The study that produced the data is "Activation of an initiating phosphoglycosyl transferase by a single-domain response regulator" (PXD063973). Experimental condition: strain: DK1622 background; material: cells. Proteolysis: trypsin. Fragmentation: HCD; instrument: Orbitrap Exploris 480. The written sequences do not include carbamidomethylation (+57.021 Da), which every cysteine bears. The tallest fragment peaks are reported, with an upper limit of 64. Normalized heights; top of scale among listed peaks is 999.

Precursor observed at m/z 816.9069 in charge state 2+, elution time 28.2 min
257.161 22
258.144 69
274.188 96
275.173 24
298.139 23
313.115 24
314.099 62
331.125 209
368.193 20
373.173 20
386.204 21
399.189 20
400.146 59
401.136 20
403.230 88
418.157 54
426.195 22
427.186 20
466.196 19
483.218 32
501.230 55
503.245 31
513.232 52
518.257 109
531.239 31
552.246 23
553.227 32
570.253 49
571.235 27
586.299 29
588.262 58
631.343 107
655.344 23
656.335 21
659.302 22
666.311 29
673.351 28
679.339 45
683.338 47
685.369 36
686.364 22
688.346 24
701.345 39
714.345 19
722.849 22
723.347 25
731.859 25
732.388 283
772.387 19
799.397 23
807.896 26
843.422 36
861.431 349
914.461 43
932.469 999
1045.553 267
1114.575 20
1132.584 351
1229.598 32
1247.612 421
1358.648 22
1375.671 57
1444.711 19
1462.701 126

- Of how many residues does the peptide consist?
  Length: 15 residues.

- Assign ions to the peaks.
  y2 +VR (274.188), y3 +E (403.230), y4 +D (518.257), y5 +L (631.343), y6 +T (732.388), y7 +E (861.431), y8 +A (932.469), y9 +I (1045.553), y10 +S (1132.584), y11 +D (1247.612), y12 +Q (1375.671), y13 +S (1462.701), y13++ (731.859), b3 +GIS (258.144), b4 +Q (386.204), b5 +D (501.230), b6 +S (588.262), b7 +I (701.345), b8 +A (772.387), y2-NH3 (257.161), y7-H2O (843.422), y8-H2O (914.461), y10-H2O (1114.575), y11-H2O (1229.598), y12-NH3 (1358.648), y12-H2O++ (679.339), y13-H2O++ (722.849), y13-NH3++ (723.347), b4-H2O (368.193), b5-H2O (483.218), b6-H2O (570.253), b6-NH3 (571.235), b7-H2O (683.338), a7 (673.351), precursor-H2O++ (807.896), int(SQD-H2O) (313.115), int(SQD) (331.125), int(SQDS) (418.157)

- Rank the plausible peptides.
  - GISQDSIAETLDEVR: 99%